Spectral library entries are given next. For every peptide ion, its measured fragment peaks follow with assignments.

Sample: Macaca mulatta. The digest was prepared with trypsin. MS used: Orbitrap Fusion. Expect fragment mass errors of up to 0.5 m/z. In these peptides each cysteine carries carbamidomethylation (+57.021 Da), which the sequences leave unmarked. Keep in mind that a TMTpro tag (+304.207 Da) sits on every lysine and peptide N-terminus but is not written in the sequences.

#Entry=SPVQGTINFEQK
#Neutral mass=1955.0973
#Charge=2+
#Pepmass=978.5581
MZ	int	Annotation
392.2	124	b_1
451.2	167	y_1
560.3	108	a_3
579.3	197	y_2
588.3	303	b_3
708.4	264	y_3
716.4	282	b_4
773.3	161	b_5
774.4	232
783.0	278	y_11 2+
783.4	116
855.4	173	y_4
874.5	145	b_6
915.4	111
928.6	109
930.7	105
931.9	106
932.9	140
940.0	105
943.6	107
947.4	109
952.6	136
955.7	208
956.6	118
960.8	131
962.9	103
964.8	140
969.5	500
970.1	262
987.5	108	b_7
1014.5	109
1022.3	101
1023.5	99
1026.9	166
1045.4	129
1050.7	102
1063.5	105
1082.2	98
1083.6	107	b_8-H2O
1084.2	125
1084.8	138
1086.8	117
1101.5	280	b_8
1111.6	114
1138.3	100
1153.6	117
1240.7	453	y_8
1248.6	123	b_9
1351.7	149	y_9-NH3
1368.7	346	y_9
1377.6	259	b_10
1378.7	111	b_10 isotope
1505.8	228	b_11
1564.8	1000	y_11
1565.9	267	y_11 isotope
1651.8	99
1794.8	223
1795.9	414
1796.8	170
1797.8	98
1798.9	167
1799.9	210
1800.9	217
1801.9	365
Confidence: 0.99

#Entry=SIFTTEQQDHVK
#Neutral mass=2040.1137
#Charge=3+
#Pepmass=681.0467
MZ	int	Annotation
344.1	98
451.3	1000	y_1
452.2	146	y_1 isotope
520.8	155
521.3	155
550.4	521	y_2
580.4	128
645.0	163	y_8 2+
648.8	107
650.8	169
652.4	140	b_3
654.6	122
659.1	108
660.4	112
665.8	99
666.5	271
668.0	152
669.2	141
671.6	285
672.2	399
673.1	118
674.6	419
675.1	299	prec-H2O 3+
675.5	105
687.4	164	y_3
696.9	337
702.1	103
716.1	125
723.2	128
726.4	260
732.3	254
732.8	179
737.8	107
746.4	648	b_10 2+
746.9	300
747.5	124
753.3	117	b_4
764.2	160
766.4	398
768.9	115
769.3	156	y_10 2+
782.0	117
782.5	99
787.6	143
794.5	100
795.9	505	b_11 2+
796.5	397
802.4	128	y_4
805.3	112
841.3	104
841.7	151
875.2	97
940.0	97
940.5	454
941.0	554
941.4	304
941.9	328
942.5	376
942.9	383
943.4	453
943.9	402
944.5	267
983.5	229	b_6
1354.6	252	b_9
Confidence: 0.99